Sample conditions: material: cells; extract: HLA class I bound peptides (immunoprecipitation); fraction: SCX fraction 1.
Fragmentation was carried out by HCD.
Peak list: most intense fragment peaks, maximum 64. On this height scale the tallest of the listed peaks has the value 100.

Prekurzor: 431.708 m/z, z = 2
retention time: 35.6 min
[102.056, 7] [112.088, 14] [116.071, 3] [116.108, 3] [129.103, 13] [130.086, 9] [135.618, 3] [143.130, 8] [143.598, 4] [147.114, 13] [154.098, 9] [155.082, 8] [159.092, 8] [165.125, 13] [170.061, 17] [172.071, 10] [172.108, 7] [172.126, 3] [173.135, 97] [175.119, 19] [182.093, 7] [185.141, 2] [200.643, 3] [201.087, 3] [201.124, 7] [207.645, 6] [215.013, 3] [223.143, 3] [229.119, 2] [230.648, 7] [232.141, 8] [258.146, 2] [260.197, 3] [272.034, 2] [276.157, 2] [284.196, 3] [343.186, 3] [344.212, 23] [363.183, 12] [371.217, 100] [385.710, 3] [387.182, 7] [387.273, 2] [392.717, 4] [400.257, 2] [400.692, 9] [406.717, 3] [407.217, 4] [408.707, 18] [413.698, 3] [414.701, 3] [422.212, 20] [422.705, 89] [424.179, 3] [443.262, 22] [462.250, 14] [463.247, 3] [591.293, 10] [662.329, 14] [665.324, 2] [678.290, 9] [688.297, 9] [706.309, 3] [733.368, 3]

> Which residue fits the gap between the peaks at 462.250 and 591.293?
The distance between the peaks is 129.043, which fits the residue mass of glutamate (E), 129.043.

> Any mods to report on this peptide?
Yes, deamidation on Q1.

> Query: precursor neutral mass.
861.401 Da, from (m/z − 1.00728) × 2.

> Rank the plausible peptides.
Q(deam)AAEVMGR (high, 99%)

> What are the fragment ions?
y1 175.119, y2 232.141, y3 363.183, y4 462.250, y5 591.293, y6 662.329, y7 733.368, b2 201.087, b7 688.297, a1 102.056, precursor-H2O^2+ 422.705, imm. R-NH3 112.088